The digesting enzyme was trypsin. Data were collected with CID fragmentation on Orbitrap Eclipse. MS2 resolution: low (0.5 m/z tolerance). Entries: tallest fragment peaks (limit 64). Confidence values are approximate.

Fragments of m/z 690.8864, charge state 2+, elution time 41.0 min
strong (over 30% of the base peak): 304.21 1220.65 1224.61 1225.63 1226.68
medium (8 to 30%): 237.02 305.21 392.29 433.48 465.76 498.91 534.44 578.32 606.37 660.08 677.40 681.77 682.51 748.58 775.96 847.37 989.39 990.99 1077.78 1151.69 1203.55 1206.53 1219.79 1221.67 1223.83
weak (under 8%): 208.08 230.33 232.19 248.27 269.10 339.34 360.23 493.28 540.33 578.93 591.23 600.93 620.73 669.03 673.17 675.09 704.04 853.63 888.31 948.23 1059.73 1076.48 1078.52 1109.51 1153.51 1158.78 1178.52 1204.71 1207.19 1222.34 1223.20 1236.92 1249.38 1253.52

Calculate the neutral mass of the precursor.
The calculation (m/z − 1.00728) × 2 returns 1379.758 Da.

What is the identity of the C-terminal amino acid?
That is arginine (R).

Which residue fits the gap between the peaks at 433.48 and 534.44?
Gap 100.96: threonine (T), residue mass 101.05.

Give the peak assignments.
304.21 = y2; 392.29 = b1; 433.48 = y3; 493.28 = b2; 534.44 = y4; 578.32 = a3; 606.37 = b3; 677.40 = b4; 681.77 = prec-H2O++; 748.58 = b5; 847.37 = b6; 989.39 = y9; 1059.73 = b8-H2O; 1077.78 = b8; 1206.53 = b9

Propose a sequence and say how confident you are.
[TMTpro]-STLAAVTEER
Match probability: 0.99

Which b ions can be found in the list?
b1, b2, b3, b4, b5, b6, b8 and b9.

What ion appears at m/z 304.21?
That peak, m/z 304.21, is y2: the last 2 residues (ER), charge 1+.

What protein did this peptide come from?
Golgb1 protein (Golgb1, B2RWW2), residues 738 to 747.

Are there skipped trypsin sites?
No site was missed.